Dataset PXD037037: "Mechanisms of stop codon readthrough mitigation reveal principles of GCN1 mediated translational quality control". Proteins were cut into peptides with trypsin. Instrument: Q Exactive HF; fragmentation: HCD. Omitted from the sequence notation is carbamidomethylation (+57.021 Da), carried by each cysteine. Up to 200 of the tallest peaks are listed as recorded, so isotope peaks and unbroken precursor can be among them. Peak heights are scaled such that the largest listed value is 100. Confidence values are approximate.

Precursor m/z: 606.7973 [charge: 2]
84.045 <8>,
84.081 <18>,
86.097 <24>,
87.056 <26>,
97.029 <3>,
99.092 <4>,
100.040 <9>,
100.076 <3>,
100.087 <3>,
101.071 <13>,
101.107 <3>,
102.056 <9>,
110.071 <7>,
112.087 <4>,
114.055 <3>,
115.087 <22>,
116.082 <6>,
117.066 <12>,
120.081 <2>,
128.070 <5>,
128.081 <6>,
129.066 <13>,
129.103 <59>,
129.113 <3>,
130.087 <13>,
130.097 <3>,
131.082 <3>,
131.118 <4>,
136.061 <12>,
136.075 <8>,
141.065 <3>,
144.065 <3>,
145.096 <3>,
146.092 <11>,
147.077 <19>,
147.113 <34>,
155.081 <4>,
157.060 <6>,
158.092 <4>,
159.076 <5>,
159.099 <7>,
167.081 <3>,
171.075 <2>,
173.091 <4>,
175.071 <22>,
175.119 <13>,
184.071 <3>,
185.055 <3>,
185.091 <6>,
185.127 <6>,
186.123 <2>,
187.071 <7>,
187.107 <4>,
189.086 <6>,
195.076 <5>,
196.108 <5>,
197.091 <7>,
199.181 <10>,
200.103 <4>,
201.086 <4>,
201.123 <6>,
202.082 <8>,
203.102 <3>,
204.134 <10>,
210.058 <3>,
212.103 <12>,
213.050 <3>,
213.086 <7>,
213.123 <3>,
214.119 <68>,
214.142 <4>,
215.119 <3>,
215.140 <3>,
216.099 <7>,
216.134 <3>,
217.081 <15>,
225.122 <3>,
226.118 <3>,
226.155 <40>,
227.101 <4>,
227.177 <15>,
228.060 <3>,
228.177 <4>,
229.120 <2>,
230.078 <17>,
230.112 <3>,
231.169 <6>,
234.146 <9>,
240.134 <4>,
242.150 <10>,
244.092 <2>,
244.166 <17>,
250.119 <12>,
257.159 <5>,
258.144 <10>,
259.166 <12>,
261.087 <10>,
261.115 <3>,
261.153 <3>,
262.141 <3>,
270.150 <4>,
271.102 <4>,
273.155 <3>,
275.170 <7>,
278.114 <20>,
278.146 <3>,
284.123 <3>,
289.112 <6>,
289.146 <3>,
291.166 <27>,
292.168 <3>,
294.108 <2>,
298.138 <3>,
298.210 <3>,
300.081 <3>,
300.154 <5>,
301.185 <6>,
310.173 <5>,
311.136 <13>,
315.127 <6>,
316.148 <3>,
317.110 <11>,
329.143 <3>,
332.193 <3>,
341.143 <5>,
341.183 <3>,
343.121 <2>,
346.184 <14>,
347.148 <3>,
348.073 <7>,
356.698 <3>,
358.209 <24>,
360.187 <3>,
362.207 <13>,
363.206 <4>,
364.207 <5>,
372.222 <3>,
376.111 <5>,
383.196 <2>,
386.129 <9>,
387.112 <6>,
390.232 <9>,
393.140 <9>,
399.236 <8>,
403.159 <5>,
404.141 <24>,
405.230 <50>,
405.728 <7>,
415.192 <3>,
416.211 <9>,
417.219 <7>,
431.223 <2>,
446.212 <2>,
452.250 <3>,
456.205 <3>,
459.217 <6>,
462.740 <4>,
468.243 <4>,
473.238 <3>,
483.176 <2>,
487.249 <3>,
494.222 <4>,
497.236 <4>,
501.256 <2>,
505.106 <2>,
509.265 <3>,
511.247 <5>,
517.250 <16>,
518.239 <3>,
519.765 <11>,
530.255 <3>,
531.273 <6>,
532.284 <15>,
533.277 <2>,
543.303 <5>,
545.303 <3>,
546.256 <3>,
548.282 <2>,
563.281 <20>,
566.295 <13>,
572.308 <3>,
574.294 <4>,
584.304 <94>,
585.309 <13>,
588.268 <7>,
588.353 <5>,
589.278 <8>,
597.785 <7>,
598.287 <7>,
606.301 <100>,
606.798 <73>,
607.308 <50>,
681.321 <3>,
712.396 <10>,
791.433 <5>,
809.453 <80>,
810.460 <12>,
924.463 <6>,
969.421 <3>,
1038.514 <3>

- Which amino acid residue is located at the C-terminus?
  Lysine (K)

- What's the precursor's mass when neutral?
  From (m/z − 1.00728) × 2 we get 1211.580 Da.

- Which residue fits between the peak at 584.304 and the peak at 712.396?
  The residue matching the gap of 128.092 is lysine (K), residue mass 128.095.

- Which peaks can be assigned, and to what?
  147.113 y_1 +K
244.166 y_2 +P
301.185 y_3 +G
358.209 y_4 +G
487.249 y_5 +E
584.304 y_6 +P
712.396 y_7 +K
809.453 y_8 +P
405.230 y_8^2
462.740 y_9^2 +D
1038.514 y_10 +N
519.765 y_10^2
563.281 y_11^2 +S
175.071 b_2 +SS
289.112 b_3 +N
404.141 b_4 +D
969.421 b_10
129.103 y_1-18
130.087 y_1-17
226.155 y_2-18
341.183 y_4-17
566.295 y_6-18
511.247 y_10-17^2
157.060 b_2-18
271.102 b_3-18
386.129 b_4-18
387.112 b_4-17
147.077 a_2
598.287 parent-17^2
606.798 parent^2
212.103 internal-GGP
244.092 internal-EGG
284.123 internal-PEG
317.110 internal-SND
341.143 internal-PEGG
452.250 internal-PKPE
84.045 imm(E-18)
84.081 imm(K-17)
87.056 imm(N)
101.107 imm(K)
102.056 imm(E)
405.728 y_8^2 isotope
585.309 y_6 isotope
810.460 y_8 isotope

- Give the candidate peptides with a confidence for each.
  * SSNDPKPEGGPK (firm, 99%)